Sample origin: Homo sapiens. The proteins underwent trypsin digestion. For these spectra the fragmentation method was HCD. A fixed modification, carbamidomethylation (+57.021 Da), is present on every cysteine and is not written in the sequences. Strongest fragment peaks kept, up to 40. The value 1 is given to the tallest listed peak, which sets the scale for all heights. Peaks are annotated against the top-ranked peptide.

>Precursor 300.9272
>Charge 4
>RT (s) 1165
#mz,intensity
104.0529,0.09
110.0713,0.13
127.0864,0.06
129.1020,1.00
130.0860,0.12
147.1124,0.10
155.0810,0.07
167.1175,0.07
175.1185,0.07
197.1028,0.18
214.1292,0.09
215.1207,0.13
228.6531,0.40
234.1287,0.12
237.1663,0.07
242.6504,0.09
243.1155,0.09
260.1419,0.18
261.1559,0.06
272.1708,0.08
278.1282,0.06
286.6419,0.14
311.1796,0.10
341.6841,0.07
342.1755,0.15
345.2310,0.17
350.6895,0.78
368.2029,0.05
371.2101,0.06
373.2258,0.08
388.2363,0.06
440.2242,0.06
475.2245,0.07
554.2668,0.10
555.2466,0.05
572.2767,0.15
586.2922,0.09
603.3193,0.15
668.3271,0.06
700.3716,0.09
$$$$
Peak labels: imm. M (104.0529), internal PG-CO (127.0864), y1-H2O (129.1020), b3+++ (130.0860), y1 (147.1124), internal PG (155.0810), internal GR (214.1292), y6+++ (234.1287), b4-NH3++ (242.6504), b2-NH3 (243.1155), b2 (260.1419), y2 (261.1559), internal PGR (311.1796), y6-H2O++ (341.6841), y6-NH3++ (342.1755), y6++ (350.6895), b3-NH3 (371.2101), internal MKL (373.2258), b3 (388.2363), internal PGRE (440.2242), internal PGREN (554.2668), y5-NH3 (586.2922), y5 (603.3193), y6 (700.3716)
Shortlist:
1) KMKLPGRENK - almost certain, 99%
Formula: C51H93N17O14S; Calculated mass: 1199.6809 Da; Cleavages seen: 6 of 9; Neutral mass: 1199.680 Da